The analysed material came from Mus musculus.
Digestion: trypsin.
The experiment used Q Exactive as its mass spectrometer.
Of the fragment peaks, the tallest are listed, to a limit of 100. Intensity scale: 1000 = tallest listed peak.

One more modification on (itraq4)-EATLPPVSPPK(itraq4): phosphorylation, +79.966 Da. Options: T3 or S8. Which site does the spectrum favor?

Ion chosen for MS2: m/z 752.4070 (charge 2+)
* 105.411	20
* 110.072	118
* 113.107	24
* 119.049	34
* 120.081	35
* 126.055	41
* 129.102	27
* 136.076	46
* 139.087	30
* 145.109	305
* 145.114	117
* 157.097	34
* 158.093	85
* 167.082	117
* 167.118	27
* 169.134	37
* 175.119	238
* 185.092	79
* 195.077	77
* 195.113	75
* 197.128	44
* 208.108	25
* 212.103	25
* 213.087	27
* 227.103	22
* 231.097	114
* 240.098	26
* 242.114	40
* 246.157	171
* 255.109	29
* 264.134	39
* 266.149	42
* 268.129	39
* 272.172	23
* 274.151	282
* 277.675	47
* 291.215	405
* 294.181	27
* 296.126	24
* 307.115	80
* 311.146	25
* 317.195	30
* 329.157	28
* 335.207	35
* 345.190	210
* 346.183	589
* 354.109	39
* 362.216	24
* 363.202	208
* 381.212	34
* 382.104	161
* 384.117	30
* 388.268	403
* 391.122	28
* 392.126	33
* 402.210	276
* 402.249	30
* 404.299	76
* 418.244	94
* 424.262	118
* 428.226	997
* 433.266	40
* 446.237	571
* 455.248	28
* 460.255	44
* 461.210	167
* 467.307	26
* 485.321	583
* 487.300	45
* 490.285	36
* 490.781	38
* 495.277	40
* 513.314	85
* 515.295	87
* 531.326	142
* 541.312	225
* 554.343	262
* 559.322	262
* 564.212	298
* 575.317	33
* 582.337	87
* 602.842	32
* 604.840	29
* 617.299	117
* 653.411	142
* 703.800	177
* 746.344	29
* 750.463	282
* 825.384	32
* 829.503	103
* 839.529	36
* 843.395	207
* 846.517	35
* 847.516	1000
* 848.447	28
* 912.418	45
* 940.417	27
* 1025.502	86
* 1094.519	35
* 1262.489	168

It is S8, and not T3, that fits b3 at 446.237, b4 at 559.322 and y6 at 848.447. Localized to S8: (itraq4)-EATLPPVS(ph)PPK(itraq4).

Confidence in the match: 99%
Matched peaks: {"y1": 291.215, "y2": 388.268, "y3": 485.321, "y6": 848.447, "b1": 274.151, "b2": 345.190, "b3": 446.237, "b4": 559.322, "y3-H2O": 467.307, "y4-H3PO4": 554.343, "y5-H3PO4": 653.411, "y6-H3PO4": 750.463, "y7-H3PO4": 847.516, "y7-H3PO4²⁺": 424.262, "y9-H3PO4²⁺": 531.326, "b3-H2O": 428.226, "b4-H2O": 541.312, "a1": 246.157, "a2": 317.195, "a3": 418.244, "internal-PP-CO": 167.118, "internal-PV-CO": 169.134, "internal-PP": 195.113, "internal-PV": 197.128, "internal-PPV": 294.181, "intact tag": 145.109}